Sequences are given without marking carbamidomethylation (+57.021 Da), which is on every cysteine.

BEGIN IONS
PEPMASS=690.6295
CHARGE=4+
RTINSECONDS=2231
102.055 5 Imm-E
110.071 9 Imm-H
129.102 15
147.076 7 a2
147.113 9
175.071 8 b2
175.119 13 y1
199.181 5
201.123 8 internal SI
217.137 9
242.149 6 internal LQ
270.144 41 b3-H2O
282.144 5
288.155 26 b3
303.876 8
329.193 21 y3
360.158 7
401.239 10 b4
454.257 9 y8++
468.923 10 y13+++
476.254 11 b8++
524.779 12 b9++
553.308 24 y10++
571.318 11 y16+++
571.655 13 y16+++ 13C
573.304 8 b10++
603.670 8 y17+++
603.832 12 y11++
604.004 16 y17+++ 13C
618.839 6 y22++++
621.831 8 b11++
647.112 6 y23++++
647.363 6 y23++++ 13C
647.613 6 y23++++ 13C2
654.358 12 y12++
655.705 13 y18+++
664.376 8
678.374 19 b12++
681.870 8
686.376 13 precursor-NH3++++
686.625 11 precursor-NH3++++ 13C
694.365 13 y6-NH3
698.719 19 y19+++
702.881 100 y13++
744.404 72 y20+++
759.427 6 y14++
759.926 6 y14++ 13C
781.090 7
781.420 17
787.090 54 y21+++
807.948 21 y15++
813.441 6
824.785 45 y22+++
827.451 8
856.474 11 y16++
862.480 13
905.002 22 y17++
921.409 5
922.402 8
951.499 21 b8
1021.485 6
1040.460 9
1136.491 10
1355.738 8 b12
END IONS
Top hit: SSILQHERPPPLPTTPTPVPREPGR (confidence 0.99)
Modified residues: none
Molecular formula: C122H199N37O36
Monoisotopic mass: 2758.4878 Da
Precursor mass error: +0.4 ppm
Intensity explained: 83%
Bond coverage: 17 of 24
Order not fixed by the main ion series: P16-T17, P18-E22, P23-G24

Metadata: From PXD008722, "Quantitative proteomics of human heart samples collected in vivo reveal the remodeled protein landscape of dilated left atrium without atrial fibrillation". Source species: Homo sapiens. Digest: trypsin. Acquisition: HCD on Q Exactive.